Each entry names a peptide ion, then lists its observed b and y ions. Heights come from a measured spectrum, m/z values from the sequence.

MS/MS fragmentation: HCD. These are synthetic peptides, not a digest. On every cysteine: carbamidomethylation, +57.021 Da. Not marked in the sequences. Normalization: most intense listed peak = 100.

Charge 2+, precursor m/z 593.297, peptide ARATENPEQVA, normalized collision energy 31
189.1234/15 "y(2)" | 317.1819/3 "y(3)" | 322.1616/5 "b(6)^2" | 370.6879/12 "b(7)^2" | 400.2303/1 "b(4)"
435.2092/15 "b(8)^2" | 499.2385/9 "b(9)^2" | 529.2729/12 "b(5)" | 543.2773/3 "y(5)" | 548.7727/7 "b(10)^2"
643.3158/100 "b(6)" | 657.3203/1 "y(6)" | 740.3686/2 "b(7)" | 869.4112/54 "b(8)" | 997.4697/63 "b(9)"

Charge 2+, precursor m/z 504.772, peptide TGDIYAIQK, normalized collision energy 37
147.1128/11 "y(1)" | 159.0764/49 "b(2)" | 230.1499/1 "y(4)^2" | 274.1034/100 "b(3)" | 275.1714/35 "y(2)"
311.6816/1 "y(5)^2" | 368.2236/1 "y(6)^2" | 387.1874/2 "b(4)" | 388.2554/21 "y(3)" | 459.2926/21 "y(4)"
550.2507/1 "b(5)" | 621.2878/1 "b(6)" | 622.3559/24 "y(5)" | 734.3719/1 "b(7)" | 735.4399/6 "y(6)"
850.4669/4 "y(7)" | 907.4883/5 "y(8)"

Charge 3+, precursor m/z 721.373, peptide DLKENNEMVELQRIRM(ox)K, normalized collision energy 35
147.1128/81 "y(1)" | 229.1183/27 "b(2)" | 357.2133/7 "b(3)" | 480.7922/13 "y(7)^2" | 486.2558/32 "b(4)"
594.8477/7 "y(9)^2" | 658.3135/10 "b(11)^2" | 660.3679/15 "y(10)^2" | 724.8892/15 "y(11)^2" | 781.9107/16 "y(12)^2"
838.9322/55 "y(13)^2" | 903.4535/100 "y(14)^2" | 967.5010/23 "y(15)^2"

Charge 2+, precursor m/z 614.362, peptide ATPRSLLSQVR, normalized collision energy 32
173.0921/28 "b(2)" | 175.1190/100 "y(1)" | 274.1874/9 "y(2)" | 402.2459/5 "y(3)" | 426.2459/13 "b(4)"
477.7720/5 "b(9)^2" | 489.2780/21 "y(4)" | 513.2780/3 "b(5)" | 528.3196/70 "y(9)^2" | 578.8435/5 "y(10)^2"
602.3621/24 "y(5)" | 626.3621/7 "b(6)" | 715.4461/18 "y(6)" | 739.4461/20 "b(7)" | 802.4781/55 "y(7)"
826.4781/11 "b(8)" | 954.5367/29 "b(9)" | 1053.6051/22 "b(10)" | 1055.6320/2 "y(9)"

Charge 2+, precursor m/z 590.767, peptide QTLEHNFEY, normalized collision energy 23
182.0812/100 "y(1)" | 230.1135/14 "b(2)" | 311.1237/15 "y(2)" | 343.1976/2 "b(3)" | 362.1747/2 "b(6)^2"
435.7089/10 "b(7)^2" | 458.1922/4 "y(3)" | 472.2402/2 "b(4)" | 476.2140/1 "y(7)^2" | 500.2302/72 "b(8)^2"
572.2351/3 "y(4)" | 609.2991/5 "b(5)" | 709.2940/7 "y(5)" | 723.3420/6 "b(6)" | 838.3366/8 "y(6)"
870.4105/23 "b(7)" | 951.4207/24 "y(7)" | 999.4531/42 "b(8)" | 1052.4684/8 "y(8)"

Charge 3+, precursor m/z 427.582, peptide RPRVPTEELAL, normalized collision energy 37
132.1019/37 "y(1)" | 203.1390/6 "y(2)" | 205.6348/1 "b(3)^2" | 254.1611/2 "b(2)" | 255.1690/1 "b(4)^2"
303.6954/1 "b(5)^2" | 354.2192/3 "b(6)^2" | 418.7405/25 "b(7)^2" | 483.2618/100 "b(8)^2" | 509.3307/1 "b(4)"
539.8038/18 "b(9)^2" | 575.3224/4 "b(10)^2" | 707.4311/1 "b(6)" | 836.4737/2 "b(7)" | 965.5163/6 "b(8)"
1078.6003/1 "b(9)"

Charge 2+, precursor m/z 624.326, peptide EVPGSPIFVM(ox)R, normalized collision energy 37
175.1190/26 "y(1)" | 229.1183/14 "b(2)" | 322.1544/8 "y(2)" | 341.1913/2 "y(5)^2" | 389.7177/41 "y(6)^2"
421.2228/19 "y(3)" | 433.2336/10 "y(7)^2" | 510.2708/18 "y(9)^2" | 568.2912/86 "y(4)" | 681.3752/35 "y(5)"
778.4280/100 "y(6)" | 865.4600/23 "y(7)" | 922.4815/64 "y(8)" | 1019.5342/31 "y(9)"

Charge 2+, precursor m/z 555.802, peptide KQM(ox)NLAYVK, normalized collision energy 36
147.1128/100 "y(1)" | 246.1812/59 "y(2)" | 257.1608/8 "b(2)" | 316.1653/12 "b(5)^2" | 351.6838/3 "b(6)^2"
404.1962/6 "b(3)" | 409.2445/32 "y(3)" | 480.2816/20 "y(4)" | 482.7497/2 "b(8)^2" | 518.2391/16 "b(4)"
593.3657/7 "y(5)" | 631.3232/22 "b(5)" | 702.3604/58 "b(6)" | 707.4086/11 "y(6)" | 854.4440/10 "y(7)"
865.4236/36 "b(7)" | 964.4921/8 "b(8)" | 982.5026/5 "y(8)"

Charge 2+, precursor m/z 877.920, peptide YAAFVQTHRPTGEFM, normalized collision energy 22
235.1077/14 "b(2)" | 297.1267/6 "y(2)" | 306.1448/32 "b(3)" | 453.2133/22 "b(4)" | 552.2817/33 "b(5)"
602.2824/9 "y(10)^2" | 636.8278/16 "b(11)^2" | 651.8166/18 "y(11)^2" | 680.3402/9 "b(6)" | 681.2913/78 "y(6)"
725.3508/46 "y(12)^2" | 729.8599/75 "b(13)^2" | 760.8694/68 "y(13)^2" | 781.3879/10 "b(7)" | 796.3879/16 "y(14)^2"
803.3940/100 "b(14)^2" | 837.3923/45 "y(7)" | 918.4468/29 "b(8)" | 974.4512/39 "y(8)" | 1074.5480/66 "b(9)"
1075.4989/55 "y(9)" | 1203.5575/54 "y(10)" | 1302.6260/25 "y(11)" | 1449.6943/5 "y(12)"

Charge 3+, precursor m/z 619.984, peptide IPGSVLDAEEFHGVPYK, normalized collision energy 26
147.1128/38 "y(1)" | 211.1441/46 "b(2)" | 268.1656/7 "b(3)" | 310.1761/5 "y(2)" | 350.6925/19 "y(6)^2"
355.1976/6 "b(4)" | 407.2289/58 "y(3)" | 424.2267/17 "y(7)^2" | 454.2660/11 "b(5)" | 488.7480/7 "y(8)^2"
553.2693/7 "y(9)^2" | 563.3188/36 "y(5)" | 588.7878/28 "y(10)^2" | 646.3013/30 "y(11)^2" | 648.3170/12 "b(12)^2"
676.8277/13 "b(13)^2" | 682.3770/11 "b(7)" | 700.3777/10 "y(6)" | 702.8433/38 "y(12)^2" | 726.3619/29 "b(14)^2"
752.3776/30 "y(13)^2" | 795.8936/27 "y(14)^2" | 824.4043/100 "y(15)^2" | 847.4461/9 "y(7)" | 856.4199/15 "b(16)^2"
872.9307/100 "y(16)^2" | 1291.5953/7 "y(11)"

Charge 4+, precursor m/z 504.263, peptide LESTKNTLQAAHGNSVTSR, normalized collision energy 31
175.1190/4 "y(1)" | 243.1339/33 "b(2)" | 262.1510/2 "y(2)" | 363.1987/16 "y(3)" | 387.7032/2 "b(7)^2"
429.2148/30 "y(8)^2" | 462.2671/2 "y(4)" | 464.7334/10 "y(9)^2" | 500.2520/20 "y(10)^2" | 528.6132/23 "y(15)^3"
549.2991/7 "y(5)" | 562.2957/9 "y(16)^3" | 564.2812/30 "y(11)^2" | 591.3064/100 "y(17)^3" | 620.8233/15 "y(12)^2"
634.3206/49 "y(18)^3" | 663.3420/9 "y(6)" | 671.3471/15 "y(13)^2" | 673.3515/2 "b(6)" | 720.3635/45 "y(7)"
728.3686/42 "y(14)^2" | 774.3992/17 "b(7)" | 776.8893/2 "b(15)^2" | 792.4161/11 "y(15)^2" | 842.9399/2 "y(16)^2"
857.4224/14 "y(8)" | 887.4833/4 "b(8)" | 928.4595/7 "y(9)" | 999.4966/6 "y(10)" | 1127.5552/2 "y(11)"

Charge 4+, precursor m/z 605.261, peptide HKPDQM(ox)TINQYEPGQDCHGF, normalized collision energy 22
166.0863/1 "y(1)" | 266.1612/1 "b(2)" | 361.1747/1 "b(9)^3" | 403.8609/5 "b(10)^3" | 458.2153/3 "b(11)^3"
459.1822/27 "y(8)^2" | 484.2369/1 "b(8)^2" | 501.2295/2 "b(12)^3" | 520.1973/1 "y(4)" | 523.7034/1 "y(9)^2"
541.2584/4 "b(9)^2" | 605.2877/100 "b(10)^2" | 635.2242/1 "y(5)" | 686.8193/9 "b(11)^2" | 751.3406/14 "b(12)^2"
820.3043/2 "y(7)" | 917.3571/26 "y(8)" | 967.4666/1 "b(8)" | 1046.3997/1 "y(9)"